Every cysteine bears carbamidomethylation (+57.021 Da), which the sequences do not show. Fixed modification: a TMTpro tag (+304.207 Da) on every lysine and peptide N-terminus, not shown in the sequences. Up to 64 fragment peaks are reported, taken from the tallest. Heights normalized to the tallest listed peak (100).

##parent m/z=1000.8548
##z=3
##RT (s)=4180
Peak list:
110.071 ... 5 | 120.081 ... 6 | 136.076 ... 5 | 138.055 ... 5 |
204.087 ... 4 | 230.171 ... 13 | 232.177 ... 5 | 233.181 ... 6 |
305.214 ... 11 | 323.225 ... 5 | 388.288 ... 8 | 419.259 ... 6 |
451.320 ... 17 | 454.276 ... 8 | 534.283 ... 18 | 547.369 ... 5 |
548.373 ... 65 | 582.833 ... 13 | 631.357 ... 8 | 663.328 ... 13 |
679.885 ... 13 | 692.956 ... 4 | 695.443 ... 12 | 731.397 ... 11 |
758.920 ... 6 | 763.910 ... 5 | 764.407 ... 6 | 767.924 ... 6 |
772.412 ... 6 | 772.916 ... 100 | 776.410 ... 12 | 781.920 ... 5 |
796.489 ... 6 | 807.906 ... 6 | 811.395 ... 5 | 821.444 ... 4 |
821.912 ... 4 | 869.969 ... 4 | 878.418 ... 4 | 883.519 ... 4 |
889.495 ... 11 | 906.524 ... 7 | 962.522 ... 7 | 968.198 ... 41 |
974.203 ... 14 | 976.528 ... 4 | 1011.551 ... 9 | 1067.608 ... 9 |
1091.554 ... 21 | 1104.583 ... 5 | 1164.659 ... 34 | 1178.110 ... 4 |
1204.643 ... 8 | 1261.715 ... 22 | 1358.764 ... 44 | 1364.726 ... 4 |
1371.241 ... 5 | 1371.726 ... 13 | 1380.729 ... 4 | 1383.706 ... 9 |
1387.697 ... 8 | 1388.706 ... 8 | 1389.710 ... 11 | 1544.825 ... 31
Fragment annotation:
ion	m/z
y1	451.320
y2	548.373
y3	695.443
y4	796.489
y5	883.519
y7	1067.608
y8	1164.659
y8++	582.833
y9	1261.715
y9++	631.357
y10	1358.764
y10++	679.885
b1	419.259
b2	534.283
b3	663.328
b4	776.410
b5	889.495
b6	976.528
b7	1091.554
b8	1204.643
b10++	731.397
b11++	821.912
y14-H3PO4++	906.524
b11-H3PO4	1544.825
b11-H3PO4++	772.916
b12-H3PO4++	821.444
b13-H3PO4++	869.969
b18-H3PO4++	1104.583
b19-H3PO4++	1178.110
precursor-H3PO4+++	968.198
F immonium	120.081
whole tag	305.214
ID: NDELLSDLTRT[Phospho]PPPPSSTFPK (almost certain, 98%)
Modifications: phosphorylation on T11; Precursor mass error: -2.5 ppm; Share of listed intensity explained: 73%; Observed mass: 2999.543 Da

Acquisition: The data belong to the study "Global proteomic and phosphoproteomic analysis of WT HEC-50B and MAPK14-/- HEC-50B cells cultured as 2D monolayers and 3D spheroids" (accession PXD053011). Species sampled: Homo sapiens. Experimental condition: strain: HEC-50B; material: cells; time: 12 days culture; extract: phosphopeptides (Fe-NTA enrichment); mixed conditions: wild type and MAPK14 knockout, 2D monolayer and 3D spheroid; fraction: 2. The sample was digested using trypsin. Recorded with HCD fragmentation (instrument: Orbitrap Exploris 480).